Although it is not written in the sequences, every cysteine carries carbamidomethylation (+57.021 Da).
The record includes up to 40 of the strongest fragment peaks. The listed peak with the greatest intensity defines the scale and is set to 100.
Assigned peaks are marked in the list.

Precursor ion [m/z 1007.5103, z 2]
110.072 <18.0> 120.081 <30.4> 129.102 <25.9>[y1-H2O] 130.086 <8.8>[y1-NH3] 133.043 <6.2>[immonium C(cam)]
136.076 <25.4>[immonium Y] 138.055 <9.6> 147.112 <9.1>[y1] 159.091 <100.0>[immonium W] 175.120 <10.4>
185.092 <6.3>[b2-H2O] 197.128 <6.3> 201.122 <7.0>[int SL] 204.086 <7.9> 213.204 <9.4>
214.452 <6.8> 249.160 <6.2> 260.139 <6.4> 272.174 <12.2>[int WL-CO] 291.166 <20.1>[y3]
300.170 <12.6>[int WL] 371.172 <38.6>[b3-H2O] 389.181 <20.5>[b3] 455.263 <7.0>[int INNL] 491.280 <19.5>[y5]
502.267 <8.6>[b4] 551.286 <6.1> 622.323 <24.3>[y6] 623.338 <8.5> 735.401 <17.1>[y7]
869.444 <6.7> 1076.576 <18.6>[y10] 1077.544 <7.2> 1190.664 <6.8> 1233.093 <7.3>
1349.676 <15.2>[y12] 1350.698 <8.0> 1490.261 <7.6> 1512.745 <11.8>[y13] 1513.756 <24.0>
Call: TTWLYCINNLLMSLSGK (very high, 99%)
Monoisotopic mass: 2013.0064 Da | Mass error: -0.2 ppm | Bond coverage: 9 of 16 | Measured neutral mass: 2013.006 Da

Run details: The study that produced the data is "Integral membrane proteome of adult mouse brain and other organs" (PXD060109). The sample was prepared from Mus musculus. The sample: genotype: wild type; material: spleen; extract: integral membrane fraction (carbonate-extracted); time: adult. The digest was prepared with trypsin.